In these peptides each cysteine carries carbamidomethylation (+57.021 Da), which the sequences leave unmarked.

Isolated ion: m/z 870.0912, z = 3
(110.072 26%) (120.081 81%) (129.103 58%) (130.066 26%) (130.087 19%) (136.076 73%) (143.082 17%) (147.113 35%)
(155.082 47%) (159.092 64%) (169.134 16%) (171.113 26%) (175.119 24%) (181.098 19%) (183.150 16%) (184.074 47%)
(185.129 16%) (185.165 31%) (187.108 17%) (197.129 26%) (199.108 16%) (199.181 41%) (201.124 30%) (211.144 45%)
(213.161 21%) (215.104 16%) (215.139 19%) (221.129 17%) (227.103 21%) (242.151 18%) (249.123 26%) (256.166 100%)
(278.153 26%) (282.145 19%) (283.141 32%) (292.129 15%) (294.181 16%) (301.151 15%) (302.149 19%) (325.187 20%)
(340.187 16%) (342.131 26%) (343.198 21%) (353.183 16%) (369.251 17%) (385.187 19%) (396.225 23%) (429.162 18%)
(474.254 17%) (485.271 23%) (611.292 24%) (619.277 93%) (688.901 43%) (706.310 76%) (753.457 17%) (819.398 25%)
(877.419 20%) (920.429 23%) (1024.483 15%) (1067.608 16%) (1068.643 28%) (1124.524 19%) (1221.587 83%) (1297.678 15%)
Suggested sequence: AAIISAAGDSTWAATPGFTLSPDEMK
Estimated confidence: 90%
PTMs: none; Formula: C115H178N28O39S; Monoisotopic mass: 2607.2527 Da; Error: -0.3 ppm; Bond coverage: 11 of 25; Protein: Profilin (NCU06397, V5IQ46)
Matched peaks: {"imm(F)": 120.081, "y1-H2O": 129.103, "y1-NH3": 130.087, "b2": 143.082, "y1": 147.113, "imm(W)": 159.092, "b3": 256.166, "y2": 278.153, "int. PGF": 302.149, "int. PDE": 342.131, "int. ISAA": 343.198, "b4": 369.251, "int. SPDE": 429.162, "y11^2": 611.292, "y5": 619.277, "y6": 706.310, "y7": 819.398, "y8": 920.429, "y10": 1124.524, "y11": 1221.587}

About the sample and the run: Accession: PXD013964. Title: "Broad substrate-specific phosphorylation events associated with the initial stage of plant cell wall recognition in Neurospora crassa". Sample species: Neurospora crassa. Conditions of this sample: strain: FGSC 2489; genotype: wild type; medium: Vogel's salts, pre-grown on 2% sucrose; treatment: cellobiose; dose: 0.5%; time: 2 minute. The enzyme used for digestion was trypsin. MS/MS acquired on Q Exactive.